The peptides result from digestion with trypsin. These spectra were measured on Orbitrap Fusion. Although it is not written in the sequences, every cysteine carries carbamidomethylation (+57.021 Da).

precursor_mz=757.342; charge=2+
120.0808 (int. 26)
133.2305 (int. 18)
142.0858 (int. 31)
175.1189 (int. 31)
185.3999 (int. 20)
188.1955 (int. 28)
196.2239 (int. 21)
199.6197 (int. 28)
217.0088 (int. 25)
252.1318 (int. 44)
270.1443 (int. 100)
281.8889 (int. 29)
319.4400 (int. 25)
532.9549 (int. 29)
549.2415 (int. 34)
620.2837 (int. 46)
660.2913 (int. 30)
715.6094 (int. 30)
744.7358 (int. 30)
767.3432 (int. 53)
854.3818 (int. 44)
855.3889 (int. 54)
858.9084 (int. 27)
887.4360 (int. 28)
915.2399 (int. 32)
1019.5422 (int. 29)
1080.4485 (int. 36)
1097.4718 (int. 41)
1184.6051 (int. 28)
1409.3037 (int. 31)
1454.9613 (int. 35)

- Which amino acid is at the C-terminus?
  That is arginine (R).

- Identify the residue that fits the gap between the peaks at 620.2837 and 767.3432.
  Gap: 147.0595 | Match: phenylalanine (F) | Residue mass: 147.0684

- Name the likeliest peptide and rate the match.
  (+27.99)-IQFNESFAEMNR (prob. 90%)

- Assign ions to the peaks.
  imm(F) 120.08
b1+ 142.09
y1+ 175.12
b2-H2O+ 252.13
b2+ 270.14
y4+ 549.24
y5+ 620.28
b5+ 660.29
y6+ 767.34
y7+ 854.38
y9-NH3+ 1080.45
y9+ 1097.47

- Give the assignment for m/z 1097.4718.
  Assignment for m/z 1097.4718: y9+, i.e. the last 9 residues (NESFAEMNR), charge 1+.

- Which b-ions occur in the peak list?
  b1, b2 and b5.

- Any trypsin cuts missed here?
  None were missed.

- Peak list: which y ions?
  y1, y4, y5, y6, y7 and y9.